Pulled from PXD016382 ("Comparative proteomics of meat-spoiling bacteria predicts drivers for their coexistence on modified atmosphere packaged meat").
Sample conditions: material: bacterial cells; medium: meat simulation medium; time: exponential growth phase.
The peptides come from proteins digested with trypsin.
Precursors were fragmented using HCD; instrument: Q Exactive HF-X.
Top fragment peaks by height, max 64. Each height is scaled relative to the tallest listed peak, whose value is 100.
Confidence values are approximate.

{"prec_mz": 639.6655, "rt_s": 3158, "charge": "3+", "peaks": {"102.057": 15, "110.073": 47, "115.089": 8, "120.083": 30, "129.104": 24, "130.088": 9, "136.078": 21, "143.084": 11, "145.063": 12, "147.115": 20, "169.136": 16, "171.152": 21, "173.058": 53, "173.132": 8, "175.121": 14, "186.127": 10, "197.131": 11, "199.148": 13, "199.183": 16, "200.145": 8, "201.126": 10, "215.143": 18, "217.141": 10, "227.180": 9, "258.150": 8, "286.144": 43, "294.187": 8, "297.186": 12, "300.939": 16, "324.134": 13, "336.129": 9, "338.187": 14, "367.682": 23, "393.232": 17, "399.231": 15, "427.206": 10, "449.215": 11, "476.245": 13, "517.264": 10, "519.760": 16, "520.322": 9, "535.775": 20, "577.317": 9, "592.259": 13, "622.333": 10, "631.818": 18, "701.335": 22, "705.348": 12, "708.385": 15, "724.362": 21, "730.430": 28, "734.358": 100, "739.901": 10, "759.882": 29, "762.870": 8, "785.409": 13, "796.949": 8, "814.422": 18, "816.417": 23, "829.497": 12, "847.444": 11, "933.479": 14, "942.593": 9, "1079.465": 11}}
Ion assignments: 175.121 is y1 +R, 393.232 is y3 +AF, 734.358 is y6 +PED, 367.682 is y6²⁺, 847.444 is y7 +L, 724.362 is y12²⁺, 759.882 is y13²⁺ +A, 816.417 is y14²⁺ +L, 173.058 is b1 +[+43.0058]-E, 286.144 is b2 +I, 399.231 is b3 +L, 933.479 is b8, 535.775 is b9²⁺ +H, 145.063 is a1, 258.150 is a2, 186.127 is internal GK, 199.183 is internal IL-CO, 227.180 is internal IL, 102.057 is E immonium, 110.073 is H immonium, 120.083 is F immonium, 136.078 is Y immonium
Candidate: [+43.0058]-EILAGKYDHLPEDAFR
How sure: 90%
PTMs: carbamylation on the N-terminus | Chemical formula: C86H129N23O27 | Calculated monoisotopic mass: 1915.9428 Da | Precursor mass error: +16.6 ppm | Bond coverage: 9 of 15 | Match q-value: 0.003 | Observed mass: 1915.975 Da | Order not fixed by the main ion series: G5-D8, P11-D13, A14-F15